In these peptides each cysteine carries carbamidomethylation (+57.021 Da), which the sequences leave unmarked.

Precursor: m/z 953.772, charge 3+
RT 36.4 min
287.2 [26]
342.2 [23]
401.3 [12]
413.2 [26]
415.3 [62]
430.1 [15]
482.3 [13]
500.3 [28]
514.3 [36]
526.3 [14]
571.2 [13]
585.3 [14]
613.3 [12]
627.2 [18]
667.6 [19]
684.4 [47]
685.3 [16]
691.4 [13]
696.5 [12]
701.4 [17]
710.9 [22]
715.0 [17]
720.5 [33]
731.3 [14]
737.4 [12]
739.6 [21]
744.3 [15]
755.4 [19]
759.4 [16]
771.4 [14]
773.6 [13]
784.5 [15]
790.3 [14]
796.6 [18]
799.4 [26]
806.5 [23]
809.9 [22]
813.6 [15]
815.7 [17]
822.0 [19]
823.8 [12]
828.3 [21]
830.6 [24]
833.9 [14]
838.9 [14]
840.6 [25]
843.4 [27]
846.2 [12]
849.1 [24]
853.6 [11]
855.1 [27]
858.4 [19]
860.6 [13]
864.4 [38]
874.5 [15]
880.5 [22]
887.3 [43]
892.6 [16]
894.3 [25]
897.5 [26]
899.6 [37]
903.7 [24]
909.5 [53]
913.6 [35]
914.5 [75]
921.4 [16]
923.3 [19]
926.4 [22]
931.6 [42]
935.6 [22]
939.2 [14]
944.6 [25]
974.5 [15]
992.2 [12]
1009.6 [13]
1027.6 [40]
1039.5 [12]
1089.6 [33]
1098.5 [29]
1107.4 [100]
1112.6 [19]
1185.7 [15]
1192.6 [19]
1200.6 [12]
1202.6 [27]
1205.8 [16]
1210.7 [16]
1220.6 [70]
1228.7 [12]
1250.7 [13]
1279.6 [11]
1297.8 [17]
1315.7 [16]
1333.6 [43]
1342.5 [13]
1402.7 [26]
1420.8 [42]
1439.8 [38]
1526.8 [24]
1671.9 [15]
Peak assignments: y3 +GPN 287.2; y4 +K 415.3; y5 +V 514.3; y7 +GL 684.4; y8 +D 799.4; y9 +D 914.5; y10 +I 1027.6; y11 +A 1098.5; y14 +PDE 1439.8; y14^2+ 720.5; y15 +S 1526.8; b7 691.4; b8 +D 806.5; b9 +D 921.4; b11 +AD 1107.4; b12 +I 1220.6; b13 +I 1333.6; b14 +S 1420.8; b14^2+ 710.9; b15^2+ +P 759.4; y9-17 897.5; y10-18 1009.6; b10-18 974.5; b12-18 1202.6; b14-18 1402.7; a12 1192.6; b26^2+ or b13-18 1315.7; y7 M+1 685.3
Likeliest peptide: YGPGMGQDDADIISPDEAIDDGLVKGPN (secure, 99%)
Theoretical neutral mass: 2858.2916 Da
Explained intensity: 40%
Termini: one end was not made by the enzyme
Order not fixed by the main ion series: Y1-Q7, A10-D11, D16-E17, G22-L23, G26-N28

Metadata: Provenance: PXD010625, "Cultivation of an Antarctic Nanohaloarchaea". The sample: run type: fraction series; organism: Candidatus Nanohaloarchaeum antarcticus with Halorubrum lacusprofundi (enrichment co-culture); material: cells (whole cell protein extract); extract: SDS-PAGE gel slice, in-gel trypsin digest; fraction: gel slice 95-175 kDa. For digestion, trypsin was used. Measured on Orbitrap Fusion Lumos. MS2 resolution: low (0.5 m/z tolerance).